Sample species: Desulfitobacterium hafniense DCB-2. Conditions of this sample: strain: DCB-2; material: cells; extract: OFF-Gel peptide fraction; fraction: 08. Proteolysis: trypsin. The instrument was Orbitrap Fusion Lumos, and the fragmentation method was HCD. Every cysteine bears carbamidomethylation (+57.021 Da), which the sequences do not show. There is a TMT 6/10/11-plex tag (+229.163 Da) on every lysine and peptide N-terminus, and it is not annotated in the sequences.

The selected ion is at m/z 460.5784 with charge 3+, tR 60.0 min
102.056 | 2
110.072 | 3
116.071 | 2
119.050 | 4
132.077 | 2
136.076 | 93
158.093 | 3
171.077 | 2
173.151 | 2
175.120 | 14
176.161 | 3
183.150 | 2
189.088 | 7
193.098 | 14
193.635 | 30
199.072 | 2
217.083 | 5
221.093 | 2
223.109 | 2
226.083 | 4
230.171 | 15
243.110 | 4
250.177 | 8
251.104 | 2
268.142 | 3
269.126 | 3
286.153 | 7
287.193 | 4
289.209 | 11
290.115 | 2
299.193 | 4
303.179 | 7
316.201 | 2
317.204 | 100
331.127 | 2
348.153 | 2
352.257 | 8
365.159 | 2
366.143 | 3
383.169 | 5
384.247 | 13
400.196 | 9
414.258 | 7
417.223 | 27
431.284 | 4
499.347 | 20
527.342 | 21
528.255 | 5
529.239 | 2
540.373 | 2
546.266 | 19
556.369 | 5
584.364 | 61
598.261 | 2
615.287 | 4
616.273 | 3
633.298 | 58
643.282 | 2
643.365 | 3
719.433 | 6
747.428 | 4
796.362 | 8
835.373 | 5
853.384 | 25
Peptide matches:
- SPIGYSENQR: 0.99
Modifications: only the fixed ones
Calculated mass: 1378.7044 Da
Error: +6.5 ppm
Bonds covered: 9 of 9
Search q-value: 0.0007
From protein: Large ribosomal subunit protein uL30 (rpmD, B8G1Y4)
Organism: Desulfitobacterium hafniense
Residues the ladder does not order: none
Annotated peaks: 102.056 E immonium; 136.076 Y immonium; 158.093 y1-NH3; 175.120 y1; 189.088 int(SE-CO); 193.098 int(GY-CO); 199.072 int(SE-H2O); 217.083 int(SE); 221.093 int(GY); 223.109 int(YS-CO); 230.171 intact tag; 243.110 int(NQ); 251.104 int(YS); 286.153 y2-NH3; 289.209 a1; 303.179 y2; 317.204 b1; 331.127 int(SEN); 400.196 y3-NH3; 414.258 b2; 417.223 y3; 499.347 a3; 527.342 b3; 528.255 y4-H2O; 529.239 y4-NH3; 546.266 y4; 556.369 a4; 584.364 b4; 615.287 y5-H2O; 616.273 y5-NH3; 633.298 y5; 719.433 a5; 747.428 b5; 796.362 y6; 835.373 y7-H2O; 853.384 y7